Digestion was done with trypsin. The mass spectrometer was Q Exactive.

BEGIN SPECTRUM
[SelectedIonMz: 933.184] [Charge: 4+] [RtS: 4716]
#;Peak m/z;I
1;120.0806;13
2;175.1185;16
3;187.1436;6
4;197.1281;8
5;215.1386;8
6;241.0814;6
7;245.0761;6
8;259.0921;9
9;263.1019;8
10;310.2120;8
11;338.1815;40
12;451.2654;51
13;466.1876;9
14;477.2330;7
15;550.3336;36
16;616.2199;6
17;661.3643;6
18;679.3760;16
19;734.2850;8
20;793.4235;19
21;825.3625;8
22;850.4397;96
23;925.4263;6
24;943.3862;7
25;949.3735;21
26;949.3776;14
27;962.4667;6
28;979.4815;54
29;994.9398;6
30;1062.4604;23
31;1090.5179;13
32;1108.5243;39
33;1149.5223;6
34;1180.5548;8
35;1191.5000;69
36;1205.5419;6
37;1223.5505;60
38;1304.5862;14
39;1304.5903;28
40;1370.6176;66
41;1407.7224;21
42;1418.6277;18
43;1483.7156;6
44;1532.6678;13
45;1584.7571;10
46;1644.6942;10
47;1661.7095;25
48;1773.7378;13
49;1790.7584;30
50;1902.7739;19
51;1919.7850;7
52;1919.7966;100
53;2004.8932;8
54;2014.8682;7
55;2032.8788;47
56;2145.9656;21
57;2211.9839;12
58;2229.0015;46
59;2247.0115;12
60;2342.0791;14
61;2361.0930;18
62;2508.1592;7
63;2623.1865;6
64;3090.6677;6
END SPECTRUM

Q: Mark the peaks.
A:
y1: 175.1185
y2: 338.1815
y3: 451.2654
y4: 550.3336
y5: 679.3760
y6: 793.4235
y7: 850.4397
y8: 979.4815
y9: 1108.5243
y10: 1223.5505
y11: 1370.6176
y12: 1483.7156
y13: 1584.7571
b6: 734.2850
b8: 949.3776
b9: 1062.4604
b10: 1191.5000
b11: 1304.5862
b12: 1418.6277
b13: 1532.6678
b14: 1661.7095
b15: 1790.7584
b16: 1919.7966
b17: 2032.8788
b18: 2145.9656
b19: 2247.0115
b20²⁺: 1180.5548
y5-H2O: 661.3643
y9-H2O: 1090.5179
y10-H2O: 1205.5419
b8-H2O²⁺: 466.1876
b14-NH3: 1644.6942
b15-NH3: 1773.7378
b16-NH3: 1902.7739
b17-H2O: 2014.8682
b19-H2O: 2229.0015
b20-H2O: 2342.0791
a17: 2004.8932
internal LT-CO: 187.1436
internal LT-H2O: 197.1281
internal LT: 215.1386
internal EE-H2O: 241.0814
internal DE: 245.0761
internal EE: 259.0921
internal FD: 263.1019
internal TLFD: 477.2330
Imm-F: 120.0806

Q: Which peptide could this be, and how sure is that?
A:
#1 TEHNHDSQLEINNEEELLTLFDEEGNEVLYR: 99%

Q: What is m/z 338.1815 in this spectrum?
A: That's y2 at m/z 338.1815, in other words the last 2 residues (YR), charge 1+.

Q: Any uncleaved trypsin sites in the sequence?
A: Zero.

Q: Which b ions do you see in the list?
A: b6, b8, b9, b10, b11, b12, b13, b14, b15, b16, b17, b18, b19 and b20.